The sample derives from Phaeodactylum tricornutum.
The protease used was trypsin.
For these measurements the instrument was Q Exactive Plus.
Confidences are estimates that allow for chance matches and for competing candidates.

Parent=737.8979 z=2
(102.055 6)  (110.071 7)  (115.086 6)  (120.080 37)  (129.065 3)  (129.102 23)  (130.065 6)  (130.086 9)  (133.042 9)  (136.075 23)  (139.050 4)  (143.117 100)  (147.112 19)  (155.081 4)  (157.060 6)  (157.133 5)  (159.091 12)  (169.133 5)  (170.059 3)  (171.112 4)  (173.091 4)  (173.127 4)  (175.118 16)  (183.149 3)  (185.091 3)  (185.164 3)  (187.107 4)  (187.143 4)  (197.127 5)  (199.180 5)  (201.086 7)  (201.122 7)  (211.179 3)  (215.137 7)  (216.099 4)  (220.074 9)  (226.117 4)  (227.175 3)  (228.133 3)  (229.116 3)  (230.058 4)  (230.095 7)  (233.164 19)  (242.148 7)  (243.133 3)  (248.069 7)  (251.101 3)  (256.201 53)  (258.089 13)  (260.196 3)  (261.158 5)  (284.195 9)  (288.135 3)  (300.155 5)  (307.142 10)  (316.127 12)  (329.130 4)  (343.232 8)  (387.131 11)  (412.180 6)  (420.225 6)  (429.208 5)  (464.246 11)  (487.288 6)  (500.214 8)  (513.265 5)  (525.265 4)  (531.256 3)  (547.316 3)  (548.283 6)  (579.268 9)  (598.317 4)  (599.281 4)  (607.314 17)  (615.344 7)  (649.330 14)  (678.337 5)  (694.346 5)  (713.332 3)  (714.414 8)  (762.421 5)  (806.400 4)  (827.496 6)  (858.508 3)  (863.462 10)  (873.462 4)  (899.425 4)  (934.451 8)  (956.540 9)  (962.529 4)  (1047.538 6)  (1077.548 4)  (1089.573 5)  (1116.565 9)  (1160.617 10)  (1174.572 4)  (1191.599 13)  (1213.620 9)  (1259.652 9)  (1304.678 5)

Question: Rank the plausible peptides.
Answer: (cam)-ILNDVTITQLC(cam)K
Chance of being right: 0.85

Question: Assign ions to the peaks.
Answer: 129.10: y1-H2O, 130.09: y1-NH3, 133.04: Imm-C(cam), 143.12: a1, 147.11: y1, 171.11: b1, 256.20: a2, 284.20: b2, 307.14: y2, 420.23: y3, 513.27: b4, 531.26: y4-NH3, 548.28: y4, 649.33: y5, 762.42: y6, 863.46: y7, 962.53: y8, 1077.55: y9, 1174.57: y10-NH3, 1191.60: y10, 1304.68: y11

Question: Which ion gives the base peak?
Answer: The m/z 143.117 peak is a1, meaning the first residue (I), charge 1+, minus CO.